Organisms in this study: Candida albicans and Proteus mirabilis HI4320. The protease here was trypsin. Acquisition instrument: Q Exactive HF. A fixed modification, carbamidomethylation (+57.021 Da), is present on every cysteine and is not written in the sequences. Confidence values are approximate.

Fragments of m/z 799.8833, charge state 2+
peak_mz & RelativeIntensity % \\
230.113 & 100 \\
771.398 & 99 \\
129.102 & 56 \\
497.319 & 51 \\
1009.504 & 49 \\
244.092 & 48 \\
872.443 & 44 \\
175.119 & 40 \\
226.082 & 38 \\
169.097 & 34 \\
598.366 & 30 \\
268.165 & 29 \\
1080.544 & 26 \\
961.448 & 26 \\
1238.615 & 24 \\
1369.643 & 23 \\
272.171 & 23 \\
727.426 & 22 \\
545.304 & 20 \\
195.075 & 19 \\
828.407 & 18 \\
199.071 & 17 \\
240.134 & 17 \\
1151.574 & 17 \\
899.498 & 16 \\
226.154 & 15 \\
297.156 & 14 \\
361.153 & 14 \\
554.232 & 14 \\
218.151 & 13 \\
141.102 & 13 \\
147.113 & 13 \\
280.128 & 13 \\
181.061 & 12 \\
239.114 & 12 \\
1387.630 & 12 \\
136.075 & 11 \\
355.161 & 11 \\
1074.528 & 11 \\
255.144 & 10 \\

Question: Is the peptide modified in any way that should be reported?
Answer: No reportable modification.

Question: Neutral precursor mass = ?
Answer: The expression (m/z − 1.00728) × 2 evaluates to 1597.752 Da.

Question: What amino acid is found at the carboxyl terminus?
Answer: R = arginine.

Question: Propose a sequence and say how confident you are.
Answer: TQMSAAHTPEQIER
Probability: 99%

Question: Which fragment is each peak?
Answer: [(175.119, "y(1)"), (545.304, "y(4)"), (771.398, "y(6)"), (872.443, "y(7)"), (1009.504, "y(8)"), (1080.544, "y(9)"), (1151.574, "y(10)"), (1238.615, "y(11)"), (1369.643, "y(12)"), (230.113, "b(2)"), (361.153, "b(3)"), (355.161, "b(7)-H2O++"), (239.114, "internal HT")]
Apparently also in the isolation window: ENVSTNNHIEDEDTAETPKPR (3+), giving b(2) 244.092, y(2) 272.171, y(4) 497.319, y(5) 598.366, y(8) 899.498, y(12) 1387.630